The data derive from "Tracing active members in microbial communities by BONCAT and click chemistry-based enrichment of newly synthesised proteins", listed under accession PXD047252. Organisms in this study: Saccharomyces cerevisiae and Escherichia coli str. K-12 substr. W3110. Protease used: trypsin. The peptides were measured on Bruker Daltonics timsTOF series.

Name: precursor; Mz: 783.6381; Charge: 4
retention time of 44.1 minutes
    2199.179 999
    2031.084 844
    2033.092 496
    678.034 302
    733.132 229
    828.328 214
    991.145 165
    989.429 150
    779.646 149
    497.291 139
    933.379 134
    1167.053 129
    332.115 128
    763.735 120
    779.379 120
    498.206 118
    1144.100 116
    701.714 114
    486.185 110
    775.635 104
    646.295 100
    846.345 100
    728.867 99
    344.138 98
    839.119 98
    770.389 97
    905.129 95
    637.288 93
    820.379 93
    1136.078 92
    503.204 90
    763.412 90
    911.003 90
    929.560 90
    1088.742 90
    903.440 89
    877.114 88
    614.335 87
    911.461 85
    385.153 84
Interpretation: GETNTDDLSPAPDAWSRPDIPLHALAMLK
Certainty: 0.60
Observed mass: 3130.523 Da
Marked peaks: 486.185 is b5-NH3 | 497.291 is y9^2 | 503.204 is b5 | 779.379 is precursor-NH3^4 | 828.328 is b8-H2O | 846.345 is b8 | 877.114 is y24^3 | 933.379 is b9 | 2031.084 is y18 | 2199.179 is y20